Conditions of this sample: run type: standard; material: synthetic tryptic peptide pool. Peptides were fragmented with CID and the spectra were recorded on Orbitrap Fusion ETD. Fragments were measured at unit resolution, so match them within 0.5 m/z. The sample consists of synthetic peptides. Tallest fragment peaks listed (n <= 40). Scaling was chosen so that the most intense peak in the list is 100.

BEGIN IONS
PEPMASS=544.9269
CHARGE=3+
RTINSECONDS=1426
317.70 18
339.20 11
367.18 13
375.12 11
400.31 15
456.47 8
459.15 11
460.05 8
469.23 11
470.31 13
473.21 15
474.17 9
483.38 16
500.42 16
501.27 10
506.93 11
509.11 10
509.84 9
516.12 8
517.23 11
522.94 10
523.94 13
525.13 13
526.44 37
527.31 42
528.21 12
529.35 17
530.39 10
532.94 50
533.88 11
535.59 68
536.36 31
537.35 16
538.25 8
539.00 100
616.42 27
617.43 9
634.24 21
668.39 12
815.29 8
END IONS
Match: GGTWHEFPSPHQPR, probability 99%
Molecular formula: C74H101N23O20
Calculated monoisotopic mass: 1631.7593 Da
Error: -0.3 ppm
Matched intensity: 15%
Termini: one end was not made by the enzyme
Stretches of unproven order: G1-E6, P8-S9, P10-H11, Q12-R14
Assignments: 400.31 [y3]; 483.38 [y8++]; 500.42 [b9++]; 616.42 [y10++ or y5-H2O]; 634.24 [y5]; 668.39 [b6]; 815.29 [b7]